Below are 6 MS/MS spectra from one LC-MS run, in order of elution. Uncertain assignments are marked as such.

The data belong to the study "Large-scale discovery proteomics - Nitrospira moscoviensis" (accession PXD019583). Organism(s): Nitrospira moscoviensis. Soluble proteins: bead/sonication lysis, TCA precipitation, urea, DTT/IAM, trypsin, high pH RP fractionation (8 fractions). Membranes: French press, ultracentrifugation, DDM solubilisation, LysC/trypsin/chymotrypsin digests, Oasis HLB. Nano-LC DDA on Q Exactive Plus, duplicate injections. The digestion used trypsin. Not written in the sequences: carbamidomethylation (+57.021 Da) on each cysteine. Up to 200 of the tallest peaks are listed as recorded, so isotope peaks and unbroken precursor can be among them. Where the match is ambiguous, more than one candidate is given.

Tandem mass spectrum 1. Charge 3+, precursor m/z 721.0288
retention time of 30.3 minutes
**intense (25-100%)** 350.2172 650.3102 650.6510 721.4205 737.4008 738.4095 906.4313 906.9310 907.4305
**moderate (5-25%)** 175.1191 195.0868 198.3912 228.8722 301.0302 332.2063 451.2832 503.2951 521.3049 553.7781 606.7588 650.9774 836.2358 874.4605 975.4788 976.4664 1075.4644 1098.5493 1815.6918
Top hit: LVHGGSEVFHSHHPHGGTIR - probable
Calculated monoisotopic mass: 2160.0726 Da; Cleavages seen: 7 of 19
Marked peaks: y1 (175.12) | internal HG (195.09) | b3-H2O (332.21) | b3 (350.22) | y5 (503.30) | y18^3 (650.31) | y7 (737.40) | y7 M+1 (738.41) | y8 (874.46) | y17^2 (906.43) | y17^2 M+1 (906.93) | y17^2 M+2 (907.43) | y10 (1098.55)

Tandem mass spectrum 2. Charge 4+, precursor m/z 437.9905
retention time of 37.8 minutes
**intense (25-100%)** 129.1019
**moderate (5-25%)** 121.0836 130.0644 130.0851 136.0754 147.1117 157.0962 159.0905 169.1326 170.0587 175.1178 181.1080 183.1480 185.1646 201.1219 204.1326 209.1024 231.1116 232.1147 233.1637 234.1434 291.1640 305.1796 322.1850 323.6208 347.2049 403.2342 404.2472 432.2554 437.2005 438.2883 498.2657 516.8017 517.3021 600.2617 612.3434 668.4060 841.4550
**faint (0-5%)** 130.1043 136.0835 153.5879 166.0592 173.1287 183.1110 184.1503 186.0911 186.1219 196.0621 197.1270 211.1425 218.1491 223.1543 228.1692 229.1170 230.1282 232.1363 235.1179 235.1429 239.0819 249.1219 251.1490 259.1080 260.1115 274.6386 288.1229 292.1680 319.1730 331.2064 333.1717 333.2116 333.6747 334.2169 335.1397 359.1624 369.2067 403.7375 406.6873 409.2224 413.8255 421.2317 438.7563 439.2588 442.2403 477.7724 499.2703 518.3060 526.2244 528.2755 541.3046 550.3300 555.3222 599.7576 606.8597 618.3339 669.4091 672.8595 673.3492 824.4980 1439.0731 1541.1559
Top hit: VKLDNGHM(+15.99)ILAHISGK - probable
Calculated monoisotopic mass: 1747.9403 Da; Cleavages seen: 7 of 15
Marked peaks: y1-H2O (129.10) | y1-NH3 (130.09) | y1-H2O M+1 (130.10) | y1 (147.11) | y5^3 (181.11) | y2-H2O (186.12) | y2 (204.13) | b2-NH3 (211.14) | b2 (228.17) | y3 (291.16) | y3 M+1 (292.17) | y4 (404.25) | y5 (541.30) | y6 (612.34) | b12^2 (673.35)
Probably mixed in: EFGVAHLIHSAK [z=3] - y2 (218.15) | y3 (305.18) | y4 (442.24) | y5 (555.32) | y6 (668.41)

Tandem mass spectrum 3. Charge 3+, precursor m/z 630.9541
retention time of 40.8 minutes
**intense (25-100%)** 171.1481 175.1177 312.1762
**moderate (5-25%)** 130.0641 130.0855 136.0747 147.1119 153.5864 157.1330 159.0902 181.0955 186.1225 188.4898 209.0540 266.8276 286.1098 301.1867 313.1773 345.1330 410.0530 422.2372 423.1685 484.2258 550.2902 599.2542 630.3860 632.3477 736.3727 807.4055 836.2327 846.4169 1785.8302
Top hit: NHGNM(+15.99)AEAGSVAWQFQK - probable
Calculated monoisotopic mass: 1889.8479 Da; Cleavages seen: 6 of 16
Marked peaks: y1-NH3 (130.09) | y1 (147.11) | immonium W (159.09) | y3 (422.24) | b4 (423.17) | y4 (550.29) | y5 (736.37) | y6 (807.41)

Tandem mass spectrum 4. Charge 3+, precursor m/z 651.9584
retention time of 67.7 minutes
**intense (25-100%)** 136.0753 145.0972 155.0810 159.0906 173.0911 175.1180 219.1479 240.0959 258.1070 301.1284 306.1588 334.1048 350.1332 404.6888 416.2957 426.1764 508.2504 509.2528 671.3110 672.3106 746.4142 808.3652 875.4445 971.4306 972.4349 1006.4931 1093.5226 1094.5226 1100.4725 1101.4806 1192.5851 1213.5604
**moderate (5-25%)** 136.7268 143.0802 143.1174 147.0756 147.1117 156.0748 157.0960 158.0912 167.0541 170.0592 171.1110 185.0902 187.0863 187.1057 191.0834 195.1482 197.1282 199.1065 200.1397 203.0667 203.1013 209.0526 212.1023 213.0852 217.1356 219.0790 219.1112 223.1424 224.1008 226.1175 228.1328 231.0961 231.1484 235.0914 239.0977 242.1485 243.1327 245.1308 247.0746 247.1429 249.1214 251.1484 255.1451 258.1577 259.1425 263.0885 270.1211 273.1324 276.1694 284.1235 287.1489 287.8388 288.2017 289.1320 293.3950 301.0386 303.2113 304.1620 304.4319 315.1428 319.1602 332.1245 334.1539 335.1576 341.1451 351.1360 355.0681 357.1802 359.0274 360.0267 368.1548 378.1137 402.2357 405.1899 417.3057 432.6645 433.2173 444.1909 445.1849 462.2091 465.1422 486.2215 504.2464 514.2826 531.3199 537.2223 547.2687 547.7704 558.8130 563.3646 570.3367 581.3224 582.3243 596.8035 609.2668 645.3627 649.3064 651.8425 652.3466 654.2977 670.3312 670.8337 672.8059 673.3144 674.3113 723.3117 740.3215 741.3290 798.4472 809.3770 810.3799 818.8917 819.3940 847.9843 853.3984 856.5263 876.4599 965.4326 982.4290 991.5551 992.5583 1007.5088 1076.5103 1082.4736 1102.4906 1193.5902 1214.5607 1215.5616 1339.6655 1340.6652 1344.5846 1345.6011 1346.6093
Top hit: not identified

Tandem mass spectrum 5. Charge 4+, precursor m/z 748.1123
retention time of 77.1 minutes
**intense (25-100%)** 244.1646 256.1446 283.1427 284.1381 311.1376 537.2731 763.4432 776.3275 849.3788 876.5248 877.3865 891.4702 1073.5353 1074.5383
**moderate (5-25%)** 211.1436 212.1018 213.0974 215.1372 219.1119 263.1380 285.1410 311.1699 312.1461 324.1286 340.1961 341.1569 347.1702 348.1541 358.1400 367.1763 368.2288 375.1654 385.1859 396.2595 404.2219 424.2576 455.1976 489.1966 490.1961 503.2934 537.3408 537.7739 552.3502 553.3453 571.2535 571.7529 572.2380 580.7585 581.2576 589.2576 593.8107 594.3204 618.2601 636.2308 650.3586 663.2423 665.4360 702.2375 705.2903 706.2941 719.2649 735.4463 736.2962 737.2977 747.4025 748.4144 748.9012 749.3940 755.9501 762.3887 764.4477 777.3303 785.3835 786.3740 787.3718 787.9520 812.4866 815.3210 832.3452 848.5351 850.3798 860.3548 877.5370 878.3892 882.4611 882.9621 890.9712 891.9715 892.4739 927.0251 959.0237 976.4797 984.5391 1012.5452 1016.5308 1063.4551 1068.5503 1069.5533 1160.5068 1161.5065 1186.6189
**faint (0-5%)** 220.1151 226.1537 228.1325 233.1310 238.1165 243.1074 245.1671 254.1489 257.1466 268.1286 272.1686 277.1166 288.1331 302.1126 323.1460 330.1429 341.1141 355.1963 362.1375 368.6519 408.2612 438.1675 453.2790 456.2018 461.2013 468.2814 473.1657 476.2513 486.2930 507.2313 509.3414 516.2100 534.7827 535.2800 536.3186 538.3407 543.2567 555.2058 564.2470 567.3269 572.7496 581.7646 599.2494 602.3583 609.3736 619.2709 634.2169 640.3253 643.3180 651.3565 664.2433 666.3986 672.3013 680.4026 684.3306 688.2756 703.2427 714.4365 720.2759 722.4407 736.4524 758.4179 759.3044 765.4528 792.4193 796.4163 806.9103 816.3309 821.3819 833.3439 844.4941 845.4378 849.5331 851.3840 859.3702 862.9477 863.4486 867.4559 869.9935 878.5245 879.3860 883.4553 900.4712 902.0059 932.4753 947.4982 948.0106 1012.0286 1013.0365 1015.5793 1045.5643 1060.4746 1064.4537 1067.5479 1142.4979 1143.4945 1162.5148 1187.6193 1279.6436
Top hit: no confident match

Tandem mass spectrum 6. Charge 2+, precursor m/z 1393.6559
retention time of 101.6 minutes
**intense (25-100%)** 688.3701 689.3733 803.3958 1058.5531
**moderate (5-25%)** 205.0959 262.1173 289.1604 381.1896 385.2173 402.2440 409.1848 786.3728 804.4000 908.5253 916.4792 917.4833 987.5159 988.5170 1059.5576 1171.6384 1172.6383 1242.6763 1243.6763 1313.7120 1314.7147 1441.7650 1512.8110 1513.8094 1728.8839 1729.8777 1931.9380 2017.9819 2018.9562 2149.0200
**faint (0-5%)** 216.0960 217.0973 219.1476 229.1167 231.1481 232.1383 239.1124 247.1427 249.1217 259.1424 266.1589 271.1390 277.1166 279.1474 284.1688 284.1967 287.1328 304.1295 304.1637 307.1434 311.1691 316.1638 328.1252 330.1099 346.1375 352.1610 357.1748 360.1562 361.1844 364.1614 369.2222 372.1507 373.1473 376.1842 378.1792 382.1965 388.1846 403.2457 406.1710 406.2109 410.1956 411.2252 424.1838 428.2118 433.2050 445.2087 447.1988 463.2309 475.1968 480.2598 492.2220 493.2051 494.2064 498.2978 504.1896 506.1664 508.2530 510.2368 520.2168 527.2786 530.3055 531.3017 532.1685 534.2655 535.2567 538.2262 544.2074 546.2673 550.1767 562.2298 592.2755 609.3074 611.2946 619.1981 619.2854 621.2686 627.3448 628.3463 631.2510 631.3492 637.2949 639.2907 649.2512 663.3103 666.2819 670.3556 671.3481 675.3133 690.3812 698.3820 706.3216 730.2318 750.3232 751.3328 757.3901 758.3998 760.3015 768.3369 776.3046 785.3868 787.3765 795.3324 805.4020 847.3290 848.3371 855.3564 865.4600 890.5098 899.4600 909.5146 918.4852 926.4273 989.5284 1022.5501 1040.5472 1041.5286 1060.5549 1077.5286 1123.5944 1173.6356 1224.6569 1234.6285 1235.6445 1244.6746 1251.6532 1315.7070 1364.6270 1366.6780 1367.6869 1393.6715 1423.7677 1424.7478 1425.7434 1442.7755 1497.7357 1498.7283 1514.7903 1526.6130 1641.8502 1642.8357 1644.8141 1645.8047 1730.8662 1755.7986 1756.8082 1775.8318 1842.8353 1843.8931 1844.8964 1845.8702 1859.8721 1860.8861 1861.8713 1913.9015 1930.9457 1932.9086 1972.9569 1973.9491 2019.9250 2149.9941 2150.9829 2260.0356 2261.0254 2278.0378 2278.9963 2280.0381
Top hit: not identified
Several fragments fit a peptide of similar m/z: GFGFVEMSSDSEAQAAIAALNGTQLGGR [z=2] - b2 (205.10) | y2 (232.14) | b3 (262.12) | y3 (289.16) | y4 (402.24) | b4 (409.18) | b5 (508.25) | y5 (530.31) | y6 (631.35) | b6 (637.29) | y7 (688.37) | b7 (768.34)